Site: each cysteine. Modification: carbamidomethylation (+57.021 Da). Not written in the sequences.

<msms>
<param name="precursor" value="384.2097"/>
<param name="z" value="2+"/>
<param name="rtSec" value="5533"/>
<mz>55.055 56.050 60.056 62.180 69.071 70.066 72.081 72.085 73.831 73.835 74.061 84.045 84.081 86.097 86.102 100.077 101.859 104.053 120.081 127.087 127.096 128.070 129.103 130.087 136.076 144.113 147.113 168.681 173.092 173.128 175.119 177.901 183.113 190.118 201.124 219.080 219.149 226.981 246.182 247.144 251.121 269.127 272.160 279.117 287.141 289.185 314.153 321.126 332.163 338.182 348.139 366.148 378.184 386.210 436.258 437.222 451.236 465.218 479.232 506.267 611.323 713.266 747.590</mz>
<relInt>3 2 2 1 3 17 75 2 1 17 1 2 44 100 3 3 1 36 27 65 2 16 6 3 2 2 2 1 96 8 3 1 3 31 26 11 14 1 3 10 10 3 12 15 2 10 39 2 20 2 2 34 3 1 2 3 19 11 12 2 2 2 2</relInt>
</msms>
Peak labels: [(84.081, "imm K-17"), (86.097, "imm L/I"), (104.053, "imm M"), (120.081, "imm F"), (129.103, "y1-18"), (130.087, "y1-17"), (147.113, "y1"), (173.128, "a2"), (183.113, "b2-18"), (201.124, "b2"), (272.160, "y3-17"), (289.185, "y3"), (314.153, "b3-18"), (332.163, "b3"), (348.139, "int SMF-18"), (366.148, "int SMF"), (436.258, "y4"), (451.236, "a4"), (479.232, "b4")]
Ranking:
1) LSMFAAK (prob. 70%)
Neutral mass: 766.405 Da

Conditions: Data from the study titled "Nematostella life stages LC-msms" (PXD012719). Source species: Nematostella vectensis. The proteins had been digested by trypsin. Spectra from Q Exactive, fragmentation method HCD.